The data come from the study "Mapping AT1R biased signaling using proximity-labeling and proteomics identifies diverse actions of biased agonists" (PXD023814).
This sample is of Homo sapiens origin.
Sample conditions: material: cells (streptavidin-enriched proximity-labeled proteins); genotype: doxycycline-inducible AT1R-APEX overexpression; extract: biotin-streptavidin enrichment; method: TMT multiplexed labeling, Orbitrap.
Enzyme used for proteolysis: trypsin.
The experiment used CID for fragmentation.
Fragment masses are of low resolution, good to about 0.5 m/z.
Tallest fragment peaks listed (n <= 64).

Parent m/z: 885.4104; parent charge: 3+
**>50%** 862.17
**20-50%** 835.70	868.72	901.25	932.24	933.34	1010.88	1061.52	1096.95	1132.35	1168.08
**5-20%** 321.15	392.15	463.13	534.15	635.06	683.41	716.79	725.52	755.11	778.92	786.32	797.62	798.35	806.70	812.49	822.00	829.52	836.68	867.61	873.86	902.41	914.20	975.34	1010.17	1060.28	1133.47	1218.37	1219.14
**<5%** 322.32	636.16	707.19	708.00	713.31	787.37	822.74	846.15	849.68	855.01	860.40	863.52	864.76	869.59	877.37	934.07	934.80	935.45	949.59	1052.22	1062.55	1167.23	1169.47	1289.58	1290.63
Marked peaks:
392.15 → y4
463.13 → y5 +A
534.15 → y6 +A
635.06 → y7 +T
932.24 → y10 +PEA
1060.28 → y11 +Q
1289.58 → y13 +TQ
877.37 → y17^2+
934.80 → y18^2+ +D
786.32 → b6
901.25 → b7 +D
683.41 → b11^2+
798.35 → b13^2+ +TQ
862.17 → b14^2+ +Q
975.34 → b16^2+ +PE
1010.88 → b17^2+ +A
1096.95 → b19^2+ +TA
1132.35 → b20^2+ +A
914.20 → y10-H2O
868.72 → y17-NH3^2+ or y17-H2O^2+
1218.37 → b22^2+ or b10-H2O
636.16 → y7 M+1
902.41 → b7 M+1
933.34 → y10 M+1
Candidates, best first:
1. [+229.1629]-NAGNAEDPHTETQQPEATAAATSN	99%
PTMs: a TMT 6/10/11-plex tag on the N-terminus; Elemental formula: C104[13C]4H169N32[15N]O45; Explained intensity: 57%; Protein: BAG family molecular chaperone regulator 3 (BAG3, O95817); Position in protein: 538-561; Species: Homo sapiens; Measured neutral mass: 2653.209 Da; Residues the ladder does not order: N1-E6, P8-E11, T12-Q13, P15-E16, A21-N24